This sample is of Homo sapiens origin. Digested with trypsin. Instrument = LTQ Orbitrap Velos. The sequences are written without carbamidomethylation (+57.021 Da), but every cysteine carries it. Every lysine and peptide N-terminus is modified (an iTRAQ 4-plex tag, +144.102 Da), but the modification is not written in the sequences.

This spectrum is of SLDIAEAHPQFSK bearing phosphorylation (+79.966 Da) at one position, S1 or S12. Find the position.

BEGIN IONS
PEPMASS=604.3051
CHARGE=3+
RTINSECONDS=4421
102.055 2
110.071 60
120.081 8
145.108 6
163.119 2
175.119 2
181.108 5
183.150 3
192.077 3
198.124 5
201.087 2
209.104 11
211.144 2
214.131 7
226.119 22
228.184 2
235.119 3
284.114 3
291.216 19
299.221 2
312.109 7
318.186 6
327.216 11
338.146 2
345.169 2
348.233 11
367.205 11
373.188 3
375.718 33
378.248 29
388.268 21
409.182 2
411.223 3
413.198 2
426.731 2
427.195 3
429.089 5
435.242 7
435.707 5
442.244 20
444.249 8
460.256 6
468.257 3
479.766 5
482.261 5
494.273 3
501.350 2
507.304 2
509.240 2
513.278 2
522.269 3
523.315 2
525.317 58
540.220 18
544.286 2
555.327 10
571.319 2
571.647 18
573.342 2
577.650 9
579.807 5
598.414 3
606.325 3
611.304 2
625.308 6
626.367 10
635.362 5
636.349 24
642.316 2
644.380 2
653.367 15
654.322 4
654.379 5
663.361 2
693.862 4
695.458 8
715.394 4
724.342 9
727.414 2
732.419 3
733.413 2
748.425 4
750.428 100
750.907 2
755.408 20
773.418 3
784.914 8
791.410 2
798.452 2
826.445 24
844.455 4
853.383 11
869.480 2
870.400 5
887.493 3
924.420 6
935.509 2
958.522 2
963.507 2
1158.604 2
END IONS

The signal assigned to y5 2+ at 375.718, y3 at 525.317 and y5 at 750.428 is compatible with S1 and not with S12. Assigned site S1: S(ph)LDIAEAHPQFSK.

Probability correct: 99%
Ion assignments: 102.055 immonium E; 110.071 immonium H; 120.081 immonium F; 145.108 whole tag; 181.108 internal-AH-CO; 198.124 internal-PQ-CO; 201.087 internal-AE; 209.104 internal-AH; 226.119 internal-PQ; 235.119 internal-HP; 284.114 a1; 291.216 y1; 312.109 b1; 318.186 y4-H2O 2+; 327.216 b2-H3PO4; 338.146 internal-EAH; 367.205 y5-NH3 2+; 373.188 internal-PQF; 375.718 y5 2+; 378.248 y2; 409.182 internal-AEAH; 435.242 y6-H2O 2+; 442.244 b3-H3PO4; 444.249 y6 2+; 479.766 y7 2+; 482.261 b8-H3PO4 2+; 507.304 y3-H2O; 525.317 y3; 540.220 b3; 544.286 y8 2+; 555.327 b4-H3PO4; 571.647 prec-H3PO4 3+; 579.807 y9 2+; 626.367 b5-H3PO4; 635.362 y4-H2O; 636.349 y10 2+; 693.862 y11 2+; 724.342 b5; 732.419 y5-H2O; 733.413 y5-H2O 13C; 750.428 y5; 755.408 b6-H3PO4; 826.445 b7-H3PO4; 853.383 b6; 869.480 y6-H2O; 887.493 y6; 924.420 b7; 958.522 y7; 963.507 b8-H3PO4; 1158.604 y9